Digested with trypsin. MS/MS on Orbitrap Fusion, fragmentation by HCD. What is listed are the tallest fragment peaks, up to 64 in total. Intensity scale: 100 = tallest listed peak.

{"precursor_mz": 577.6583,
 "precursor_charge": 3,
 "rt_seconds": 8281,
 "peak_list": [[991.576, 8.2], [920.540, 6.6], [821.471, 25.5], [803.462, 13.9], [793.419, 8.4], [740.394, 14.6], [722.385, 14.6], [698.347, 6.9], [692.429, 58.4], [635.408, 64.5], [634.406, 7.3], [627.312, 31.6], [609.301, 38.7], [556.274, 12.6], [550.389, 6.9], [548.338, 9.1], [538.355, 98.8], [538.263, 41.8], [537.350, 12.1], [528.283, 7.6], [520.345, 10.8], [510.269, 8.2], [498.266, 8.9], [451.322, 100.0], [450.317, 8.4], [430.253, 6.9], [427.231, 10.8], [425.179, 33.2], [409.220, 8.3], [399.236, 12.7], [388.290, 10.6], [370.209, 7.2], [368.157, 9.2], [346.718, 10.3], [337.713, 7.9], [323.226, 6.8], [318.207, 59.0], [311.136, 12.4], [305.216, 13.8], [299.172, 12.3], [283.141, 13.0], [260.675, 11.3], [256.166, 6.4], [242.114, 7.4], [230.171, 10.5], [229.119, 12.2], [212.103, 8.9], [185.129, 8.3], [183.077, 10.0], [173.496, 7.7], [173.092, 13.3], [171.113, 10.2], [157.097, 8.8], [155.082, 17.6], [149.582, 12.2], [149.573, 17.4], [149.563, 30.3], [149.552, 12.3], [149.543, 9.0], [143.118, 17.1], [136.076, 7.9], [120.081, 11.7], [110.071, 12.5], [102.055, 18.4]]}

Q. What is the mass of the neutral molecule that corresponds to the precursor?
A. 1729.953 Da = 3 × (m/z − 1.00728).

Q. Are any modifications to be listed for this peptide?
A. Yes. Modification entry: a TMTpro tag on K16.

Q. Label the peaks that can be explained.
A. 102.055 [a1] | 143.118 [internal GL-CO] | 155.082 [internal GP] | 171.113 [internal GL] | 173.092 [a2] | 183.077 [b2-H2O] | 185.129 [internal LA] | 229.119 [internal VE] | 242.114 [internal GPS] | 256.166 [internal AIA] | 260.675 [y2-H2O 2+] | 299.172 [internal AGGL] | 305.216 [tag ion] | 311.136 [b4-H2O] | 318.207 [y3 2+] | 337.713 [y4-H2O 2+] | 346.718 [y4 2+] | 368.157 [b5-H2O] | 425.179 [b6-H2O] | 451.322 [y1] | 520.345 [y2-H2O] | 528.283 [a7] | 538.263 [b7-H2O] | 538.355 [y2] | 556.274 [b7] | 609.301 [b8-H2O] | 627.312 [b8] | 635.408 [y3] | 692.429 [y4] | 722.385 [b9-H2O] | 740.394 [b9] | 793.419 [b10-H2O] | 803.462 [y5-H2O] | 821.471 [y5] | 920.540 [y6] | 991.576 [y7]

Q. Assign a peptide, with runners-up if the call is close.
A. EAGAGGLAIAVEGPSK[TMTpro]
Est. probability: 0.99